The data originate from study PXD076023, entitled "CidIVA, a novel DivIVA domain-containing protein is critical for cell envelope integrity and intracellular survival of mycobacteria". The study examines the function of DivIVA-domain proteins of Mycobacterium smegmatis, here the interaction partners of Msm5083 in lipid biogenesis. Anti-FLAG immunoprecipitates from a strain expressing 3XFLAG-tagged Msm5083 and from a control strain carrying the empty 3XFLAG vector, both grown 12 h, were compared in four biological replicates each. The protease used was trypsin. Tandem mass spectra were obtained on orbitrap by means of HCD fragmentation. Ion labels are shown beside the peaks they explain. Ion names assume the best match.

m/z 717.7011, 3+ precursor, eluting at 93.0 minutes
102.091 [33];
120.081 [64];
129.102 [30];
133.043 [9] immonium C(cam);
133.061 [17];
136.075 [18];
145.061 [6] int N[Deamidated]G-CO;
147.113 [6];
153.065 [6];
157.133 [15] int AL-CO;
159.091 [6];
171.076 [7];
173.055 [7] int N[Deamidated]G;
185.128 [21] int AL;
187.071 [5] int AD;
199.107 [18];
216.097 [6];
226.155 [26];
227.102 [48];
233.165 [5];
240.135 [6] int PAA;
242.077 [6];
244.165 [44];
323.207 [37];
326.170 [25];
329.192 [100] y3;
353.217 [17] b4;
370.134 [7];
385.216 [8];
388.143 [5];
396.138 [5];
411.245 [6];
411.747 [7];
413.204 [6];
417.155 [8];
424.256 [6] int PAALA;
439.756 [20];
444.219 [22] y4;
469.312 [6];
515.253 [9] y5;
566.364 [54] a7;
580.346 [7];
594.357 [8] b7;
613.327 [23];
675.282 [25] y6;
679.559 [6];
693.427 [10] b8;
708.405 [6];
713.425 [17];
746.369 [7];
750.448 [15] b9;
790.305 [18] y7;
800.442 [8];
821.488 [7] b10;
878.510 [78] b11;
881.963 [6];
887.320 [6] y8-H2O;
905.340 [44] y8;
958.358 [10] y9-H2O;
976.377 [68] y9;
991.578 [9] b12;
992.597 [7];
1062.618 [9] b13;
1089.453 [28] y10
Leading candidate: IPAALAGVGAGLAIADDC[Carbamidomethyl]AN[Deamidated]GPR
Confidence: 0.98
PTMs: carbamidomethylation on C18 and deamidation on N20 | Elemental formula: C91H151N27O31S | Theoretical neutral mass: 2150.0790 Da | Matched intensity: 52% | Bond coverage: 15 of 22 | Precursor neutral mass: 2150.081 Da